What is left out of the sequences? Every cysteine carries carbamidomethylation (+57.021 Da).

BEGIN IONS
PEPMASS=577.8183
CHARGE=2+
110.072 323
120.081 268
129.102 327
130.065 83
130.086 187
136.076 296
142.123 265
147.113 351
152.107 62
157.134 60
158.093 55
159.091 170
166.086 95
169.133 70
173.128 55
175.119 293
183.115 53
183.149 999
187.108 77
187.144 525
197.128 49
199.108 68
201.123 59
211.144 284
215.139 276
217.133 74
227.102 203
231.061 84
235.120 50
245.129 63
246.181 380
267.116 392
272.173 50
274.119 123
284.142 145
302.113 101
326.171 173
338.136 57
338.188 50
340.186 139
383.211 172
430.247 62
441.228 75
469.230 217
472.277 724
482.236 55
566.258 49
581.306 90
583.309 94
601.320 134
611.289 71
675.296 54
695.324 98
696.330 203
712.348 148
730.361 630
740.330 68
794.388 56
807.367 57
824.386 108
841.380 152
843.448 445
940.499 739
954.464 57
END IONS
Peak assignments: 129.10 (y1-H2O), 130.09 (y1-NH3), 147.11 (y1), 187.14 (a2), 197.13 (b2-H2O), 215.14 (b2), 246.18 (y2), 326.17 (internal-PEV), 340.19 (internal-PIE), 469.23 (internal-PIEE), 472.28 (y4), 583.31 (y5-H2O), 601.32 (y5), 695.32 (internal-PIEEPE), 712.35 (y6-H2O), 730.36 (y6), 843.45 (y7), 940.50 (y8)
Peptide matches:
1. ITPIEEPEVK (99%)
Modified residues: none
Calculated mass: 1153.6231 Da
Error: -0.9 ppm
Intensity explained: 47%
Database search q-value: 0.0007
Residues the ladder does not order: I1-T2, P7-E8

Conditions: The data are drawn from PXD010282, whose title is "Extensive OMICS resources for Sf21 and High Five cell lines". Organisms in this study: Spodoptera frugiperda and Trichoplusia ni. Sample conditions: strain: Sf21; material: cells; extract: tryptic peptides, high pH reversed-phase prefractionated; method: MaxQuant Andromeda peak list, HCD FTMS. Digest: trypsin. These are deconvoluted peaks, so an ion of higher charge, the precursor included, can appear at its 1+ m/z.